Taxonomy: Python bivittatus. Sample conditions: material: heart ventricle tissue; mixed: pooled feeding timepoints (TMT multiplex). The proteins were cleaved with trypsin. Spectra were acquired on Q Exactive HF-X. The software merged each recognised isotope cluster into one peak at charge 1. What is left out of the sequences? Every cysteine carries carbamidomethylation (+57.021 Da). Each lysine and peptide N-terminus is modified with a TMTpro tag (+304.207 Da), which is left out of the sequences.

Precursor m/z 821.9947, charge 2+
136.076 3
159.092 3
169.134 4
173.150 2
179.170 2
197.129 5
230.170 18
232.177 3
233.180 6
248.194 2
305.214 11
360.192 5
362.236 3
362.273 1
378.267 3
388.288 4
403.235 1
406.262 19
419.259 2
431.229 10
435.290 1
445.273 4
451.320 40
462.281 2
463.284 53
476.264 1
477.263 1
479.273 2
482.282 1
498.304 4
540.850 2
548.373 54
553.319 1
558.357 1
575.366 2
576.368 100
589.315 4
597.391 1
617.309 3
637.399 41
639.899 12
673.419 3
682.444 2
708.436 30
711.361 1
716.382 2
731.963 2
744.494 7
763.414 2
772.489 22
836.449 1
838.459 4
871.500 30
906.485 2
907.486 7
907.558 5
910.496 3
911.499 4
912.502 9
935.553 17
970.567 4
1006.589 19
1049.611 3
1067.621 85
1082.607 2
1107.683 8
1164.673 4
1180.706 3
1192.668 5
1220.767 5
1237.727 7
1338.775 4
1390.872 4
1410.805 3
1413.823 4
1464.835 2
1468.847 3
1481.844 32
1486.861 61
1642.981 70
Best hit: TGIPVYAWK [0.99]
PTMs: only the fixed ones
Chemical formula: C67[13C]14H125N13[15N]4O18
Theoretical neutral mass: 1641.9740 Da
Mass error: +0.5 ppm
Matched intensity: 73%
Backbone bonds with an ion: 8 of 8
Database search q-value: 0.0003
Measured neutral mass: 1641.975 Da
Stretches of unproven order: none
Fragment assignments: 136.076 (immonium Y), 159.092 (immonium W), 169.134 (int PV-CO), 197.129 (int PV), 305.214 (tag ion), 360.192 (int PVY), 378.267 (a1), 406.262 (b1), 431.229 (int PVYA), 435.290 (a2), 445.273 (b2-H2O), 451.320 (y1), 463.284 (b2), 548.373 (a3), 558.357 (b3-H2O), 576.368 (b3), 617.309 (int PVYAW), 637.399 (y2), 673.419 (b4), 708.436 (y3), 744.494 (a5), 772.489 (b5), 871.500 (y4), 907.558 (a6), 935.553 (b6), 970.567 (y5), 1006.589 (b7), 1067.621 (y6), 1164.673 (a8), 1180.706 (y7), 1192.668 (b8), 1237.727 (y8), 1642.981 (precursor)